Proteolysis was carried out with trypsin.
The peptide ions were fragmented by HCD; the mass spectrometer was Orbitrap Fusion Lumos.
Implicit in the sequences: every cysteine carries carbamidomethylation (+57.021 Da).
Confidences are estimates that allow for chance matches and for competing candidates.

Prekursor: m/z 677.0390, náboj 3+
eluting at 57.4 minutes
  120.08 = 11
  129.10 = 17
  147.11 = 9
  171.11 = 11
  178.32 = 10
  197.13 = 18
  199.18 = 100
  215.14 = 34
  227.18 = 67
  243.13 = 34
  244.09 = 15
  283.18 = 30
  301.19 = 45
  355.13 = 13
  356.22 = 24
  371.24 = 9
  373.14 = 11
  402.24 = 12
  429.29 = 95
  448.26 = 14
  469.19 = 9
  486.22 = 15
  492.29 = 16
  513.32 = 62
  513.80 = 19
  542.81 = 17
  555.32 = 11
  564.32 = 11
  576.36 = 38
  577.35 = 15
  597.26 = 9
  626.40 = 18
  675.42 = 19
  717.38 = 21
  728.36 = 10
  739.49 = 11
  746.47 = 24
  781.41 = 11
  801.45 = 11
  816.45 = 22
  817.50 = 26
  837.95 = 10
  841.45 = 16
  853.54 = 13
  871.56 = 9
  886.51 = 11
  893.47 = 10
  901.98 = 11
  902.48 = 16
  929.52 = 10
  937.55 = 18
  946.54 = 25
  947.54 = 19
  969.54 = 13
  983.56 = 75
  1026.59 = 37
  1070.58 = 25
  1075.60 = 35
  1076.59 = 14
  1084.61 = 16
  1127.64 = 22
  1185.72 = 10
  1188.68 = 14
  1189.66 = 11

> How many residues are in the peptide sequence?
It has 18 residues.

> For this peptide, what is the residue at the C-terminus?
Lysine, written K.

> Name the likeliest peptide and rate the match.
LLEIEDQLEEAAVFPGKK, probability 99%

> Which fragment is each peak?
m/z 120.08: imm(F)
m/z 129.10: y1-H2O
m/z 147.11: y1
m/z 199.18: a2
m/z 227.18: b2
m/z 283.18: internal PGK
m/z 355.13: internal EDQ-H2O
m/z 356.22: b3
m/z 373.14: internal EDQ
m/z 429.29: y4
m/z 486.22: internal IEDQ
m/z 576.36: y5
m/z 675.42: y6
m/z 746.47: y7
m/z 817.50: y8
m/z 841.45: b7
m/z 893.47: y16-NH3^2
m/z 901.98: y16^2
m/z 902.48: y16^2 M+1
m/z 929.52: y9-NH3
m/z 946.54: y9
m/z 1188.68: y11

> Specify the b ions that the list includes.
b2, b3 and b7.

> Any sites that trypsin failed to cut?
The count is 1, after K17.